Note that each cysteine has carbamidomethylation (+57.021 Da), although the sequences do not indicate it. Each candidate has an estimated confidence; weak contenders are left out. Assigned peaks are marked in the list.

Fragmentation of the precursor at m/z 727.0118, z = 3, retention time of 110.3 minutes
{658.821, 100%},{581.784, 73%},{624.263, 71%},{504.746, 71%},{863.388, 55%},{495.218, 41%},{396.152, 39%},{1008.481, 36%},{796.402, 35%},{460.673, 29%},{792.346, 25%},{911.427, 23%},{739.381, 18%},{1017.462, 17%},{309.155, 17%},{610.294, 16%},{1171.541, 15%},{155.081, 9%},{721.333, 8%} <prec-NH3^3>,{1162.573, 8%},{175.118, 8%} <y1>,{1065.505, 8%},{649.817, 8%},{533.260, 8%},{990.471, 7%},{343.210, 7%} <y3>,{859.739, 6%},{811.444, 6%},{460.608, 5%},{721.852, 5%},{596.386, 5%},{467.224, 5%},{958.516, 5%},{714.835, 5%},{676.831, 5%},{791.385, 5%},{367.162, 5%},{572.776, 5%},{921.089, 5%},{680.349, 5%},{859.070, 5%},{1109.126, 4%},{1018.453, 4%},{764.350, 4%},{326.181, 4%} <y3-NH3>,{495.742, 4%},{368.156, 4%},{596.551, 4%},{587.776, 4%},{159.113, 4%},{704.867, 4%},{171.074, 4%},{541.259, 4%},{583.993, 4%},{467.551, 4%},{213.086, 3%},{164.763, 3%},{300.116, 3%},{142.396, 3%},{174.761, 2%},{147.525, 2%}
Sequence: (+42.01)-GDPGPPGQDGPPGPDPIDKPAR, 45%
Precursor neutral mass: 2178.014 Da

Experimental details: Derived from Homo sapiens. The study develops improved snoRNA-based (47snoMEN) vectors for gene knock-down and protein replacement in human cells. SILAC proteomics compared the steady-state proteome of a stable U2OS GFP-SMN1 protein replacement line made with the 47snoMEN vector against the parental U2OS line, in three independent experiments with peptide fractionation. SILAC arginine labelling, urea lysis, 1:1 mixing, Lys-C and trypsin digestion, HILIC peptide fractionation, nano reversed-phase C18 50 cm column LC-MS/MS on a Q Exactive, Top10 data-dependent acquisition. Recorded for this sample: strain: U2OS; material: whole cell lysate; method: SILAC (light vs heavy arginine), Q Exactive Top10 DDA. Frag. method: HCD.